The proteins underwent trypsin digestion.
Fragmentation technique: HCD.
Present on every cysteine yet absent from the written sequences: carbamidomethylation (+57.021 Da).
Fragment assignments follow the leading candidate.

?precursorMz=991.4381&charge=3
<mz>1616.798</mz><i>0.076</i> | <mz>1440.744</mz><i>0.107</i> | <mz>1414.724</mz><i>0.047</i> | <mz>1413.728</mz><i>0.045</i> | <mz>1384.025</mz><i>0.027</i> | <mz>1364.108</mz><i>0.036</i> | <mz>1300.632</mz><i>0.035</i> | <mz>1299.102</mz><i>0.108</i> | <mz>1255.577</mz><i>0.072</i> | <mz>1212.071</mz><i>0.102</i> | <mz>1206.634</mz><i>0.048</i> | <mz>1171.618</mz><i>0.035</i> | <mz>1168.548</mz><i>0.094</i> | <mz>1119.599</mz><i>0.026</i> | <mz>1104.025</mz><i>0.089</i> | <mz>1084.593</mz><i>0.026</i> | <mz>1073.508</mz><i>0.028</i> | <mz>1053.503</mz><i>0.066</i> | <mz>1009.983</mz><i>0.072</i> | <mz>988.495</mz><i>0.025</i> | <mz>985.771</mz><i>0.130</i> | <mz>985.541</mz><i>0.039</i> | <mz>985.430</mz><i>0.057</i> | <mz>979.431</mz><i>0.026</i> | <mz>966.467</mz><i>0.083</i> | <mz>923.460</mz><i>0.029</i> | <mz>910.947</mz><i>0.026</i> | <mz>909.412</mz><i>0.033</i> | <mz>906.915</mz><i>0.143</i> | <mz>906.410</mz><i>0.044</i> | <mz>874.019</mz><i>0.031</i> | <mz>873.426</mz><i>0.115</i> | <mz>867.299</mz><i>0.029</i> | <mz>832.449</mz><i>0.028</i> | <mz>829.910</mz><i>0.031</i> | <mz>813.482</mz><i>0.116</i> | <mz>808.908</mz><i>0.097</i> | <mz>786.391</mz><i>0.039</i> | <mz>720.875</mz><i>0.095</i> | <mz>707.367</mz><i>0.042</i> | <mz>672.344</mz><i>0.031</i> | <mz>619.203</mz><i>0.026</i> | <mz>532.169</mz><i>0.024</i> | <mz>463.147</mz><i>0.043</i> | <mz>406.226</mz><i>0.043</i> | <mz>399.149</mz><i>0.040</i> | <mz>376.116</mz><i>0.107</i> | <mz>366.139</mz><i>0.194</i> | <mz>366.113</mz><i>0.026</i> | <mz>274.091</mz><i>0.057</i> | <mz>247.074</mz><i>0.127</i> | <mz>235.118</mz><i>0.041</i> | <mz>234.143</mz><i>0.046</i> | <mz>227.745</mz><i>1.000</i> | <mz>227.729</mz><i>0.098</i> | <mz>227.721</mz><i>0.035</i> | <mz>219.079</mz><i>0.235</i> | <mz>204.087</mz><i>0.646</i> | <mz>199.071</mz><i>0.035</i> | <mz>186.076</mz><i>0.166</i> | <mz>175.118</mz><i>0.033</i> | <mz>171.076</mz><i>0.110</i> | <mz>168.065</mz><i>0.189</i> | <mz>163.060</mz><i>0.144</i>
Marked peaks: 234.143 y2 +SK, 406.226 y4 +TA, 832.449 y8, 1119.599 y11 +SSI, 1206.634 y12 +S, 672.344 y13 2+ +H, 1440.744 y14 +P, 720.875 y14 2+, 786.391 y15 2+ +M, 829.910 y16 2+ +S, 873.426 y17 2+ +S, 966.467 y19 2+ +SV, 1009.983 y20 2+ +S, 1053.503 y21 2+ +S, 1104.025 y22 2+ +T, 1168.548 y23 2+ +E, 1212.071 y24 2+ +S, 1255.577 y25 2+ +S, 1299.102 y26 2+ +S, 909.412 y27 3+ +E, 247.074 b2 +N(deam)M, 376.116 b3 +E, 463.147 b4 +S, 867.299 b8, 532.169 b5-H2O, 619.203 b6-H2O, 219.079 a2, 985.430 p-H2O 3+, 985.771 p-NH3 3+
Suggested sequence: N(deam)MESSSETSSSVSSMPHSSSIANLQTASK (very strong)
Modified residues: deamidation on N1
Calculated monoisotopic mass: 2971.3023 Da
Precursor mass error: -3.3 ppm
Matched intensity: 36%
Backbone bonds with an ion: 19 of 28
Order not fixed by the main ion series: N1-M2, S11-V12, S19-I21, A22-Q25, T26-A27, S28-K29